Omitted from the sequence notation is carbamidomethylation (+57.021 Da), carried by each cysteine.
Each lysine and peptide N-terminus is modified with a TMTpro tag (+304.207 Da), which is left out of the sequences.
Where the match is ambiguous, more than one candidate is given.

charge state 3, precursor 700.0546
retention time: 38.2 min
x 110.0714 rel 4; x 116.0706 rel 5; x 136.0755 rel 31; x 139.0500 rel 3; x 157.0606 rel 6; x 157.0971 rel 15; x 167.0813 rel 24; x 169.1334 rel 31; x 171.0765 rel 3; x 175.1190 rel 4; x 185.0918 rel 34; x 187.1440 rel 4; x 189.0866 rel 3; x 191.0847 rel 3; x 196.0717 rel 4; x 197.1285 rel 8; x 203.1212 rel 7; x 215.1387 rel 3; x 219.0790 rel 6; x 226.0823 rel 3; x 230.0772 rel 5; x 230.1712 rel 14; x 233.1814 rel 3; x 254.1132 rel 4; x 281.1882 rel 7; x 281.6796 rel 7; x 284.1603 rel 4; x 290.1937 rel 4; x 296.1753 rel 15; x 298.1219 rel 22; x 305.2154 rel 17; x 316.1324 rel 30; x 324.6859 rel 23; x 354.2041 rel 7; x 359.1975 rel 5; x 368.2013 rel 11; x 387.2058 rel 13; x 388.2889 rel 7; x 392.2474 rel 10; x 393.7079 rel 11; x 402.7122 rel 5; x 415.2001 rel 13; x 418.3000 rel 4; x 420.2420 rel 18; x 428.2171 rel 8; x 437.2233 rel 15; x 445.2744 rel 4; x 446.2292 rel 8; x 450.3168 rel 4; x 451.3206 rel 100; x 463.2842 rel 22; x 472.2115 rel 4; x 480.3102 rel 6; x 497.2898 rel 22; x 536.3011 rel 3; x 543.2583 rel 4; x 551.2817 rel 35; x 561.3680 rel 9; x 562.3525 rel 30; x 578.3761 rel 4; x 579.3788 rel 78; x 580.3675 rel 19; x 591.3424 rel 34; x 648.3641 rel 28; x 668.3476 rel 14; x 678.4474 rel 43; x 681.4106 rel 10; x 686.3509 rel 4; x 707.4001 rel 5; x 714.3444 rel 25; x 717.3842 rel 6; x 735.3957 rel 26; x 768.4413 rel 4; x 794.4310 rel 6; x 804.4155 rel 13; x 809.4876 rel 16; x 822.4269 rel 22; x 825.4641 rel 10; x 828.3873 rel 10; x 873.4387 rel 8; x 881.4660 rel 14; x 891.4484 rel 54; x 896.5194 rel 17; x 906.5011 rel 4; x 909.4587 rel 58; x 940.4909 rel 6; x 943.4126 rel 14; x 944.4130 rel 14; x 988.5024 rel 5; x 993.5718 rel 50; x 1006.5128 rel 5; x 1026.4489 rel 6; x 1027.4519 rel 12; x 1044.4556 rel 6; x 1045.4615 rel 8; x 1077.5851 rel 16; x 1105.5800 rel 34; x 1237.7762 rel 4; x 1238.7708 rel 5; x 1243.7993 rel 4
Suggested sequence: SAQGSSSPVPSMVQK (prob. 99%)
Mods: only the fixed ones
Theoretical neutral mass: 2097.1385 Da
Mass error: +1.6 ppm
Intensity explained: 65%
Cleavages seen: 14 of 14
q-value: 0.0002
From protein: Nuclear pore complex protein Nup214 (NUP214, P35658)
Protein positions: 651-665
Observed mass: 2097.142 Da
Residues the ladder does not order: none
Identified fragments: y1 451.3206 | y2 579.3788 | b7 909.4587 | b7-H2O 891.4484 | y6 993.5718 | y3 678.4474 | internal-SP 185.0918 | b9 1105.5800 | b3 591.3424 | internal-PV-CO 169.1334 | y2-NH3 562.3525 | internal-PSM 316.1324 | b4 648.3641 | b5 735.3957 | internal-SP-H2O 167.0813 | b6 822.4269 | internal-PSM-H2O 298.1219 | b2 463.2842 | y6++ 497.2898 | y5 896.5194 | whole tag 305.2154 | a9 1077.5851 | y4 809.4876 | internal-SP-CO 157.0971 | a7 881.4660 | internal-VPSM 415.2001 | b6-H2O 804.4155 | b1 392.2474 | y2-H2O 561.3680 | internal-PV 197.1285 | y2-NH3++ 281.6796 | b5-H2O 717.3842 | internal-SM 219.0790 | a6 794.4310 | a5 707.4001 | b8 1006.5128 | b8-H2O 988.5024 | y2++ 290.1937 | internal-SPV 284.1603 | internal-PSMVQ 543.2583 | b2-H2O 445.2744 | internal-SM-CO 191.0847

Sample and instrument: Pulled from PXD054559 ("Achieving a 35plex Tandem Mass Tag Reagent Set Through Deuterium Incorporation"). Sampled organism(s): Homo sapiens. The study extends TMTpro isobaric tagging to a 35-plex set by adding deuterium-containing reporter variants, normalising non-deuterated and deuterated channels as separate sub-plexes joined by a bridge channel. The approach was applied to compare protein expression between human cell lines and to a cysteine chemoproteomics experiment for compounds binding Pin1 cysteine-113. Sample details: material: cells. The protein sample was treated with trypsin for digestion. Fragmented by HCD.